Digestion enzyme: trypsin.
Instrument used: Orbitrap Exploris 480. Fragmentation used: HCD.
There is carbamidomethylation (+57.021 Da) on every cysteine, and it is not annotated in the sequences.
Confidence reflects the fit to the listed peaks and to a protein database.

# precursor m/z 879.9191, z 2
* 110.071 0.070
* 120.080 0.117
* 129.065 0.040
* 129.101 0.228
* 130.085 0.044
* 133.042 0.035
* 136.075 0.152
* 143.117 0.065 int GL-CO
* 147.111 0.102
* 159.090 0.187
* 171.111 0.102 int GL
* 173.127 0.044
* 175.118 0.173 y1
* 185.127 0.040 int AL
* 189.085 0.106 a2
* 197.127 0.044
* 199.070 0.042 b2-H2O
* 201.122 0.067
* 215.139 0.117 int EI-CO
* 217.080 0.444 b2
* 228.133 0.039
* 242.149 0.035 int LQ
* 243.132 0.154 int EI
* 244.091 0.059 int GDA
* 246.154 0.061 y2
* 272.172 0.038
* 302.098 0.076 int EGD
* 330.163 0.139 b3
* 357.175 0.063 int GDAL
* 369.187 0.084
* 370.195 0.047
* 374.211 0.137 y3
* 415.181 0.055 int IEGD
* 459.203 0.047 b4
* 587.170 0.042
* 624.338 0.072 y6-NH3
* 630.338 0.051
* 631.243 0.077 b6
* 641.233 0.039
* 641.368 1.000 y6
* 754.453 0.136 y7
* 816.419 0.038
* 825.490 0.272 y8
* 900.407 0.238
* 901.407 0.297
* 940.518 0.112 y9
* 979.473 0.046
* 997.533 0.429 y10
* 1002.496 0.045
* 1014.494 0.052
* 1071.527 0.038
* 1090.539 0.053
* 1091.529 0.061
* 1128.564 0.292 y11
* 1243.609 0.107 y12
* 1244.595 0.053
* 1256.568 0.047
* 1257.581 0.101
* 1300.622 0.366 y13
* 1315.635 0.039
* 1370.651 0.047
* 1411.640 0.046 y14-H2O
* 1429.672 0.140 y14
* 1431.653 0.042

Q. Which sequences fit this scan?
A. SEIEGDMGDALPGLQAR
Confidence: confident

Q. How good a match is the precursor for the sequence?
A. Error in ppm: -1.0 (calculated m/z 879.9200).

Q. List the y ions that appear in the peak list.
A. y1, y2, y3, y6, y7, y8, y9, y10, y11, y12, y13 and y14.

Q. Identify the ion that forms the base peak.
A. Peak at m/z 641.368, assigned y6: the last 6 residues (PGLQAR), charge 1+.

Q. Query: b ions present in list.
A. b2, b3, b4 and b6.